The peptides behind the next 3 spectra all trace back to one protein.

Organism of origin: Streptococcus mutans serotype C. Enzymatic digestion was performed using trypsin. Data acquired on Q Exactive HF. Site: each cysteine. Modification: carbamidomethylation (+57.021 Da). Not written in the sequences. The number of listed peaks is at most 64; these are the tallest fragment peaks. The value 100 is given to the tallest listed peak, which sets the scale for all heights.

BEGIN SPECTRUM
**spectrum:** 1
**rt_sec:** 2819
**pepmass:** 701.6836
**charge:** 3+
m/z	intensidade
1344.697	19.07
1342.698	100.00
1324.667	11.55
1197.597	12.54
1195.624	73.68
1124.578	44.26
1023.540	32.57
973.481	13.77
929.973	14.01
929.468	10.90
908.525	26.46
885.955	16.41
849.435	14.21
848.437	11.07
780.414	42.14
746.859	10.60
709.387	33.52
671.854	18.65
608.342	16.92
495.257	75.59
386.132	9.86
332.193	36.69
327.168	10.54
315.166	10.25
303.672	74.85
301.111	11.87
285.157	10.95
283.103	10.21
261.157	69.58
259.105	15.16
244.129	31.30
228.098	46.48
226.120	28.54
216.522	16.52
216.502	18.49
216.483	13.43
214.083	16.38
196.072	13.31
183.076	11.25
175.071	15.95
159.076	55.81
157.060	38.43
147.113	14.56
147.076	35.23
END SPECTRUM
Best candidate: ASSSGSNGIFATDKATIYANK, probability 99%
Peak annotations:
* 1342.698 = y_12
* 495.257 = y_4
* 1195.624 = y_11
* 261.157 = y_2
* 159.076 = b_2
* 228.098 = b_3-H2O
* 1124.578 = y_10
* 780.414 = y_7
* 157.060 = int SS-H2O
* 332.193 = y_3
* 147.076 = int SS-CO
* 709.387 = y_6
* 1023.540 = y_9
* 244.129 = y_2-NH3
* 908.525 = y_8
* 671.854 = y_12++
* 608.342 = y_5
* 885.955 = y_17++
* 175.071 = int SS
* 259.105 = int GSN
* 147.113 = y_1
* 929.973 = y_18++ isotope
* 848.437 = y_16-H2O++
* 285.157 = int NGI
* 929.468 = y_18++
* 315.166 = y_3-NH3

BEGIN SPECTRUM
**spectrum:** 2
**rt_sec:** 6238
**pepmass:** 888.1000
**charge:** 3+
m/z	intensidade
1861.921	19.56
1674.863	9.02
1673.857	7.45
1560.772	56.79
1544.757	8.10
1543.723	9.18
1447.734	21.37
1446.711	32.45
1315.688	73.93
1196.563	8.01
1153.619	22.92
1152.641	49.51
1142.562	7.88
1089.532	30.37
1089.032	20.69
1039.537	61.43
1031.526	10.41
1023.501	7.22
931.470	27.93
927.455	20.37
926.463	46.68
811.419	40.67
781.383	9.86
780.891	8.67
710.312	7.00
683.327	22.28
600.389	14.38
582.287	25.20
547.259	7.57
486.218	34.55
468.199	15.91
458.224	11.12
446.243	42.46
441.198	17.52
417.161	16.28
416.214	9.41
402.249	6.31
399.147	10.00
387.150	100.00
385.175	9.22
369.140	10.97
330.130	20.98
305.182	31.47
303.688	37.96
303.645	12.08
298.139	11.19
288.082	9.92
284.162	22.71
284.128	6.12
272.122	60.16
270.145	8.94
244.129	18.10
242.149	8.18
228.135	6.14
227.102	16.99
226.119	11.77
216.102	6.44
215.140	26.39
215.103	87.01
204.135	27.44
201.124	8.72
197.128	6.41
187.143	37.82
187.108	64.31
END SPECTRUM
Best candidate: GDVDVDSISTLNMYLLDKTNYTGK, probability 99%
Peak annotations:
* 387.150 = b_4
* 215.103 = int DV
* 1315.688 = y_11
* 187.108 = y_2-NH3
* 1039.537 = y_9
* 272.122 = b_3
* 1560.772 = y_13
* 1152.641 = y_10
* 926.463 = y_8
* 811.419 = y_7
* 187.143 = int TL-CO
* 486.218 = b_5
* 1446.711 = y_12
* 305.182 = y_3
* 1089.532 = b_20-NH3++
* 931.470 = y_16++
* 204.135 = y_2
* 215.140 = int TL
* 582.287 = y_5
* 683.327 = y_6
* 330.130 = int DVD
* 1089.032 = y_19++
* 1861.921 = y_16
* 244.129 = a_3
* 417.161 = int DVDS
* 458.224 = a_5
* 369.140 = b_4-H2O
* 1031.526 = y_18++
* 416.214 = int STLN
* 1543.723 = y_13-NH3
* 1674.863 = y_14 isotope
* 201.124 = int SI
* 780.891 = y_13++
* 1673.857 = y_14
* 197.128 = int TL-H2O
* 228.135 = int LN

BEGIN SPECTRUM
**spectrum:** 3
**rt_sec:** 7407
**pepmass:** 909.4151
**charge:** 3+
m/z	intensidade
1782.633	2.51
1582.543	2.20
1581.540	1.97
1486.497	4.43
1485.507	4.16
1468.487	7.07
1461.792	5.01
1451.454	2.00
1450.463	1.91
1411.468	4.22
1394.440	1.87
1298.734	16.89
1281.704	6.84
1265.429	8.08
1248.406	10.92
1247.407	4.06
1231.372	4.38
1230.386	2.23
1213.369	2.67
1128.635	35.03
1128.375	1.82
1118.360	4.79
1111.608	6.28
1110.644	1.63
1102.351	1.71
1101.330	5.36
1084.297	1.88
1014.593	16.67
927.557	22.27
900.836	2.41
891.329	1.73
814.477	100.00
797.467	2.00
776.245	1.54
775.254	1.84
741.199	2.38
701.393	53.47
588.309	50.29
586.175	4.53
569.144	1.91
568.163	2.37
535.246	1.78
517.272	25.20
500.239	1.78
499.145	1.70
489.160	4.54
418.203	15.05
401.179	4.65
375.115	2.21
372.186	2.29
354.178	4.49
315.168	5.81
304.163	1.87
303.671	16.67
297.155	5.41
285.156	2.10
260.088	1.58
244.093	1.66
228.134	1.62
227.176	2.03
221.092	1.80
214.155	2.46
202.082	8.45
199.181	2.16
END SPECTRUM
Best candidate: SGDDNNGDNDNFYGINSILLAVNER, probability 99%
Peak annotations:
* 814.477 = y_7
* 701.393 = y_6
* 588.309 = y_5
* 1128.635 = y_10
* 517.272 = y_4
* 927.557 = y_8
* 1298.734 = y_12
* 1014.593 = y_9
* 418.203 = y_3
* 1248.406 = b_12-NH3
* 202.082 = int NS
* 1265.429 = b_12
* 1468.487 = b_14-NH3
* 1281.704 = y_12-NH3
* 1111.608 = y_10-NH3
* 315.168 = int INS
* 297.155 = int INS-H2O
* 1101.330 = b_11-NH3
* 1461.792 = y_13
* 1118.360 = b_11
* 401.179 = y_3-NH3
* 489.160 = b_5
* 586.175 = b_6-NH3
* 1411.468 = b_13-NH3
* 1485.507 = b_14
* 1247.407 = b_12-H2O
* 1782.633 = b_17-NH3
* 372.186 = int GINS
* 375.115 = b_4
* 199.181 = int IL-CO
* 285.156 = int GIN
* 227.176 = int IL
* 304.163 = y_2
* 775.254 = b_8
* 221.092 = int YG
* 244.093 = int NE
* 228.134 = int IN
* 260.088 = b_3

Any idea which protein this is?
Adhesin (IGS65_004350, A0AAX1K4J4).

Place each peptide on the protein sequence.
SGDDNNGDNDNFYGINSILLAVNER (108-132), ASSSGSNGIFATDKATIYANK (144-164), GDVDVDSISTLNMYLLDKTNYTGK (375-398).

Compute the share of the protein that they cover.
70 of the 518 residues, or 14%.